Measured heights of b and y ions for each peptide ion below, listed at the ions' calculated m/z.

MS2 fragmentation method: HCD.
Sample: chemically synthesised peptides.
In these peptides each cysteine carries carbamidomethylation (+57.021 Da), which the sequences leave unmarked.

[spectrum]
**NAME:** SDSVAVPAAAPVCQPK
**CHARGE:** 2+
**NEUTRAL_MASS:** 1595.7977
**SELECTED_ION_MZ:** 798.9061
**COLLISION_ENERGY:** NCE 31
(147.113, 32) <y1>
(203.066, 170) <b2>
(244.166, 105) <y2>
(290.098, 500) <b3>
(372.224, 36) <y3>
(389.167, 466) <b4>
(460.204, 1768) <b5>
(519.774, 399) <y10++>
(532.255, 391) <y4>
(559.272, 420) <b6>
(569.308, 46) <y11++>
(728.376, 1954) <y6>
(798.399, 456) <b9>
(799.413, 1074) <y7>
(870.450, 470) <y8>
(941.487, 347) <y9>
(1038.540, 10000) <y10>
(1137.609, 432) <y11>
(1208.646, 342) <y12>

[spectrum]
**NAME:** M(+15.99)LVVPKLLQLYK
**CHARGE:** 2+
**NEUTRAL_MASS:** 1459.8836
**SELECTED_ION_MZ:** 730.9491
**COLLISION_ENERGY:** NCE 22
(147.113, 1213) <y1>
(261.127, 3870) <b2>
(310.176, 2129) <y2>
(360.195, 9678) <b3>
(423.260, 760) <y3>
(459.264, 6362) <b4>
(501.821, 435) <y8++>
(519.823, 313) <b9++>
(551.355, 548) <y9++>
(576.365, 1256) <b10++>
(600.889, 1978) <y10++>
(657.431, 239) <y11++>
(657.896, 743) <b11++>
(664.403, 273) <y5>
(777.487, 263) <y6>
(797.495, 238) <b7>
(905.582, 175) <y7>
(910.579, 248) <b8>
(1002.635, 10000) <y8>
(1038.638, 424) <b9>
(1101.703, 3955) <y9>
(1151.722, 1038) <b10>
(1200.771, 1724) <y10>

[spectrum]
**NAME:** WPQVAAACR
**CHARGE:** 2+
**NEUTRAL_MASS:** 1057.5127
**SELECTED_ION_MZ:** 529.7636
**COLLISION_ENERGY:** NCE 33
(175.119, 4604) <y1>
(239.116, 1242) <y4++>
(284.139, 978) <b2>
(406.187, 1942) <y3>
(412.198, 1226) <b3>
(436.724, 10000) <y8++>
(477.224, 2917) <y4>
(548.261, 7769) <y5>
(647.329, 9688) <y6>
(775.388, 4985) <y7>
(872.441, 8076) <y8>

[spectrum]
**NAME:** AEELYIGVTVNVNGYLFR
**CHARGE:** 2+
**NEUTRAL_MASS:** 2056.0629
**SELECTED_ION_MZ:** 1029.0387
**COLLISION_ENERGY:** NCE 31
(175.119, 1270) <y1>
(201.087, 3611) <b2>
(322.187, 495) <y2>
(330.130, 5391) <b3>
(443.214, 3645) <b4>
(606.277, 2910) <b5>
(655.356, 1903) <y5>
(719.361, 711) <b6>
(769.399, 1770) <y6>
(776.383, 695) <b7>
(982.510, 3560) <y8>
(1081.579, 2225) <y9>
(1182.627, 6523) <y10>
(1281.695, 1852) <y11>
(1338.716, 10000) <y12>
(1451.801, 2759) <y13>

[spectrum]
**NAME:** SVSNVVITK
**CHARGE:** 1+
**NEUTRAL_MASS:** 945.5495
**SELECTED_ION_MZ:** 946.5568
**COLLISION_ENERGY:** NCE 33
(147.113, 818) <y1>
(187.108, 1847) <b2>
(248.160, 2791) <y2>
(274.140, 449) <b3>
(361.245, 3904) <y3>
(388.183, 3696) <b4>
(460.313, 4282) <y4>
(487.251, 10000) <b5>
(559.381, 790) <y5>
(586.320, 3103) <b6>
(673.424, 595) <y6>
(699.404, 930) <b7>
(760.456, 1182) <y7>
(800.451, 413) <b8>

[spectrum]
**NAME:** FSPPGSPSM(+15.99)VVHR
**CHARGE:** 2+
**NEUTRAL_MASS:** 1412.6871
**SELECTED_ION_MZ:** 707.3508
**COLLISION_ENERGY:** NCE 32
(175.119, 429) <y1>
(235.108, 160) <b2>
(312.178, 163) <y2>
(411.246, 121) <y3>
(421.221, 271) <y7++>
(464.737, 153) <y8++>
(493.248, 140) <y9++>
(541.774, 1608) <y10++>
(573.267, 96) <b6>
(590.301, 10000) <y11++>
(633.817, 188) <y12++>
(744.382, 82) <y6>
(841.435, 734) <y7>
(928.467, 166) <y8>
(985.488, 391) <y9>
(1082.541, 1426) <y10>
(1179.594, 208) <y11>

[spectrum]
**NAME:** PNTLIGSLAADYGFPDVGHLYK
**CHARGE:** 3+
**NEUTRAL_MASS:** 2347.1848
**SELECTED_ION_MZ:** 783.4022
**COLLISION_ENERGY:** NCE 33
(147.113, 1453) <y1>
(212.103, 1824) <b2>
(310.176, 873) <y2>
(313.151, 2673) <b3>
(358.708, 357) <y6++>
(423.260, 546) <y3>
(426.235, 2563) <b4>
(464.748, 4512) <y8++>
(538.282, 831) <y9++>
(539.319, 2086) <b5>
(560.319, 605) <y4>
(617.341, 1438) <y5>
(648.325, 347) <y11++>
(683.372, 803) <b7>
(716.409, 2825) <y6>
(796.456, 919) <b8>
(831.436, 1498) <y7>
(833.417, 537) <y15++>
(867.493, 700) <b9>
(928.489, 10000) <y8>
(1053.557, 1808) <b11>
(1075.557, 775) <y9>
(1132.579, 2915) <y10>
(1295.642, 780) <y11>
(1410.669, 886) <y12>
(1481.706, 817) <y13>